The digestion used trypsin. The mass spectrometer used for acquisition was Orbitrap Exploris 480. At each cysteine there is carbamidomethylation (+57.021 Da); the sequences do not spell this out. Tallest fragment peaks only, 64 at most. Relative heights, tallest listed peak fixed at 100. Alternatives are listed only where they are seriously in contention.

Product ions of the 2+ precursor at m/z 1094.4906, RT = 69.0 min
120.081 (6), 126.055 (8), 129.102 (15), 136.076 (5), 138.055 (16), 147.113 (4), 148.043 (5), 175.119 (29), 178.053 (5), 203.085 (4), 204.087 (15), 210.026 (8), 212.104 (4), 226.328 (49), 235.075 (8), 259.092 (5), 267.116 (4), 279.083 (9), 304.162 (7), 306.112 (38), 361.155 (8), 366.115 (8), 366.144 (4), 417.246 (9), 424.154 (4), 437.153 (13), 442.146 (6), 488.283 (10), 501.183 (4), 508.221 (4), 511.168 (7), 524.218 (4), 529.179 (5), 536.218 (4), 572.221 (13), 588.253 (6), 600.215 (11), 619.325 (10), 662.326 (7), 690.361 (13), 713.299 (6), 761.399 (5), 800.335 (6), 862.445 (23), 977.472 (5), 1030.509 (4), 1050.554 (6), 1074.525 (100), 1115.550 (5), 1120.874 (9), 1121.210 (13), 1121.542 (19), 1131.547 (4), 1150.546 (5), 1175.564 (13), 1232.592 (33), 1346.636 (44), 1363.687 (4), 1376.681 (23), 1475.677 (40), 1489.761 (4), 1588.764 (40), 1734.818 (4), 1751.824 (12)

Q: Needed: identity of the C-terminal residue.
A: R, that is, arginine.

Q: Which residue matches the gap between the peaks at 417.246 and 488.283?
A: With a residue mass of 71.037, alanine (A) matches the gap of 71.037.

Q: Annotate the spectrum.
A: 136.076 Imm-Y | 175.119 y1 | 203.085 AM internal | 235.075 SM(+15.99) internal | 279.083 M(+15.99)M internal | 304.162 y2 | 306.112 b3 | 366.115 SM(+15.99)M internal | 417.246 y3 | 437.153 b4 | 442.146 M(+15.99)MY internal | 488.283 y4 | 529.179 SM(+15.99)MY internal | 536.218 b5-CH4SO | 572.221 a5 | 600.215 b5 | 619.325 y5 | 690.361 y6 | 713.299 b6 | 761.399 y7 | 862.445 y8 | 977.472 y9 | 1074.525 y10 | 1175.564 y11 | 1232.592 y12 | 1346.636 y13 | 1475.677 y14 | 1588.764 y15 | 1751.824 y16

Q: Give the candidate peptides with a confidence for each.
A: ASM(+15.99)MYLENGTPDTAAMALER
Est. probability: 0.95
Next best: ASMM(+15.99)YLENGTPDTAAMALER, probability 0.05
Same sequence; the site is what is uncertain.

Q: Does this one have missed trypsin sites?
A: Count: 0.

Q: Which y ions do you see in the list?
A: y1, y2, y3, y4, y5, y6, y7, y8, y9, y10, y11, y12, y13, y14, y15 and y16.

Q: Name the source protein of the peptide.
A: Gamma-soluble NSF attachment protein (Napg, A6IXL2), residues 101 to 120 (other genes whose proteins hold it: 1).